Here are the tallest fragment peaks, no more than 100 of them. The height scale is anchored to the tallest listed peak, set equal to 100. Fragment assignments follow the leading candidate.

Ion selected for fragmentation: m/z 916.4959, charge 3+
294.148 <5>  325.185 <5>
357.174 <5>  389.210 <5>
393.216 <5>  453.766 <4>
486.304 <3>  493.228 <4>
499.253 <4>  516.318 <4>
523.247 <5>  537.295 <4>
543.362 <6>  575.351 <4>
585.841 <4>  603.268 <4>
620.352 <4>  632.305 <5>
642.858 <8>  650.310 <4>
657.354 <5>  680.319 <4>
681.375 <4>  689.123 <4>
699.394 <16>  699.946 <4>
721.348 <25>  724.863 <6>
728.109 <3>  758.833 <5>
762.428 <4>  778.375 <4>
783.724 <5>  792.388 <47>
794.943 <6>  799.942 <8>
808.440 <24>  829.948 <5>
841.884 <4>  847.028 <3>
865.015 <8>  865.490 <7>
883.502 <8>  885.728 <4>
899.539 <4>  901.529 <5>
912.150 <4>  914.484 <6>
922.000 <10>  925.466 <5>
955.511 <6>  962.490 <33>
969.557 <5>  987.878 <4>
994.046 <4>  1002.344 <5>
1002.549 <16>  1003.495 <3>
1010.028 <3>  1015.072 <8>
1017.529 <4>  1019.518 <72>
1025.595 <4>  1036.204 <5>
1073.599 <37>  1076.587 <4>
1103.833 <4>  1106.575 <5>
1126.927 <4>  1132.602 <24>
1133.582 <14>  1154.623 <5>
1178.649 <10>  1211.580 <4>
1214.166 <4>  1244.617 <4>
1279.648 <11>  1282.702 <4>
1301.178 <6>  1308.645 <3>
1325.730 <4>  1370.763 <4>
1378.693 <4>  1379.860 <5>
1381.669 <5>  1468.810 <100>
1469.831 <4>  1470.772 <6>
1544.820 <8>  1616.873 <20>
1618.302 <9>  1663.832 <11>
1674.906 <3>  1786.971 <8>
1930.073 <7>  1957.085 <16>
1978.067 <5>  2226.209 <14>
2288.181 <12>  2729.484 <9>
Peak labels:
y2 +M[Oxidation]K 294.148
y3 +V 393.216
y5 +QE 650.310
y6 +A 721.348
y7 +A 792.388
y9 +GL 962.490
y10 +G 1019.518
y11 +I 1132.602
y12 +F 1279.648
y16 1674.906
b5 575.351
b10 1002.549
b11 +A 1073.599
b11²⁺ 537.295
b12²⁺ +P 585.841
b14²⁺ +IN 699.394
b15 +A 1468.810
b16²⁺ +F 808.440
b19²⁺ +IGG 922.000
b23 2226.209
b26²⁺ +EVM[Oxidation] 1301.178
y5-H2O 632.305
y6-CH4SO 657.354
y10-CH4SO 955.511
y25-H2O²⁺ 1244.617
b16-NH3²⁺ 799.942
b20-H2O²⁺ 969.557
internal-PIN 325.185
internal-QEV 357.174
Proposed peptide: KLAYVAAGDLAPINAFIGGLAAQEVM[Oxidation]K
Conf.: 99%
Alternatives: none in contention
Modifications: oxidation on M26
Bond coverage: 17 of 26
From protein: Ubiquitin-like modifier-activating enzyme 1 (UBA1, P22314)
Organism: Homo sapiens

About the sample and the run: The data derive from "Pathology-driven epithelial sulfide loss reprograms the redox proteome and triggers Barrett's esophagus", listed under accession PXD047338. The sample was taken from Homo sapiens. Sample conditions: material: esophageal biopsy. The digesting enzyme was trypsin. Spectra were acquired on timsTOF Pro 2.